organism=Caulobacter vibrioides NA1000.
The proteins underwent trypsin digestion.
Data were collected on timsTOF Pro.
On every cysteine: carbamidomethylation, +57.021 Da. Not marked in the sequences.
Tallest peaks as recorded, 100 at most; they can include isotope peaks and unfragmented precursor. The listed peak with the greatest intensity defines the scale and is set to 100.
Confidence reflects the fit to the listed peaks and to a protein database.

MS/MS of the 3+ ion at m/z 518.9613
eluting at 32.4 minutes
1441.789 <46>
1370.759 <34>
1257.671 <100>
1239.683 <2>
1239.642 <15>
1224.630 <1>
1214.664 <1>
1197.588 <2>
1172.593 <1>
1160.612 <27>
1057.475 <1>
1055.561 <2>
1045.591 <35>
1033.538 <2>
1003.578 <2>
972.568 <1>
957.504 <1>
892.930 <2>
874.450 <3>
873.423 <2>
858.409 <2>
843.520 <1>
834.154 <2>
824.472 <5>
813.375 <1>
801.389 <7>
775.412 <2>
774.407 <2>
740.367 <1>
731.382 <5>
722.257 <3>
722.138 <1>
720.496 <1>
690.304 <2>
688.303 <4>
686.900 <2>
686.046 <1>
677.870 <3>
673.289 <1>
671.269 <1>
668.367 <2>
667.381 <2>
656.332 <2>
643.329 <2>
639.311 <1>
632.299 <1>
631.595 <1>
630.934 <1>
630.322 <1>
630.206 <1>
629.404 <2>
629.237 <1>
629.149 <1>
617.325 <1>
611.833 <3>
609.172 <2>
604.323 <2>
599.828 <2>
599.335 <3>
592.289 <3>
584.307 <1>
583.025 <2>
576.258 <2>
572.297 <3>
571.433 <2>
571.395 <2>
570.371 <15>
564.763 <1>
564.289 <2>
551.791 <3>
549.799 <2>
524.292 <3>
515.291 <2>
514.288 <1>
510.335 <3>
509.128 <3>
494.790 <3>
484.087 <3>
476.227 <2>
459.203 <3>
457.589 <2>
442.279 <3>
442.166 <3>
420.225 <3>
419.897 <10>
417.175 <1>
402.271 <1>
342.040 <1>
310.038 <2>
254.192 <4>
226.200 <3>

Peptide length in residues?
Its length is 14 residues.

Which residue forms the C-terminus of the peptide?
R, arginine.

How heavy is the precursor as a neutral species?
1553.862 Da [(m/z − 1.00728) × 3].

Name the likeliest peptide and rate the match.
IALPDGFRDKGPIR, probability 0.99

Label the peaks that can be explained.
y_11: 1257.67
y_13: 1441.79
y_9: 1045.59
y_12: 1370.76
y_10: 1160.61
y_5: 570.37
y_11-H2O: 1239.64
y_11^3: 419.90
y_7-NH3: 824.47
internal-PDGFRD: 688.30
y_8^2: 494.79
y_10-NH3^2: 572.30
y_4: 442.28
y_6-NH3: 668.37
y_12^3: 457.59
y_6-H2O: 667.38
internal-DGFR: 476.23
internal-PDGF: 417.18
y_9-H2O^2: 514.29